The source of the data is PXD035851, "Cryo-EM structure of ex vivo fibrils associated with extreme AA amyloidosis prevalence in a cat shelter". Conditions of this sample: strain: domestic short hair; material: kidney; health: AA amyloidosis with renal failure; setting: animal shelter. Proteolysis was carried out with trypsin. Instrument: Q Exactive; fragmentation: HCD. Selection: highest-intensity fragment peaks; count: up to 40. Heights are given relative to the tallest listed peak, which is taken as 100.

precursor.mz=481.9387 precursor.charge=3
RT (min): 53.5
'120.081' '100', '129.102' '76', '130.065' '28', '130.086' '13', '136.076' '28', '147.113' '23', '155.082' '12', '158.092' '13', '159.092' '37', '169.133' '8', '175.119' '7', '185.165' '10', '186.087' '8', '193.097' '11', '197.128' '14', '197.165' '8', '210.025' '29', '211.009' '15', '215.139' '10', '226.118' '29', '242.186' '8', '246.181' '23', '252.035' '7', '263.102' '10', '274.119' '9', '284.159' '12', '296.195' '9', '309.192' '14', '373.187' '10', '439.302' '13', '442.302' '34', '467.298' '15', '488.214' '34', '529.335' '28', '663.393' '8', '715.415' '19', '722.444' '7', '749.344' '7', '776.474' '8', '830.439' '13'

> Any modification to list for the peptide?
None.

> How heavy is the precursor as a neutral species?
Neutral mass: 1442.794 Da; formula: (m/z − 1.00728) × 3.

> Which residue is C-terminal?
That is lysine (K).

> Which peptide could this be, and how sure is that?
KIPGAFDWSPVVK
ID confidence: 0.99

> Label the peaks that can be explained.
imm F 120.081
y1-H2O 129.102
imm W 159.092
internal PGAFD 488.214
y4 442.302
internal PGA 226.118
y5 529.335
y2 246.181
y1 147.113
y6 715.415
b5 467.298
internal PV 197.128
y1-NH3 130.086
y7 830.439
a5 439.302
internal PG 155.082
internal SPV 284.159
internal PGAF 373.187
internal FD 263.102
internal WS 274.119
internal PVV 296.195
internal PV-CO 169.133
b2 242.186

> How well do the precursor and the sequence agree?
Calc. m/z 481.9380, error +1.4 ppm.

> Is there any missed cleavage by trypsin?
Total missed: 1 (after K1).

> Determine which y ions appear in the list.
y1, y2, y4, y5, y6 and y7.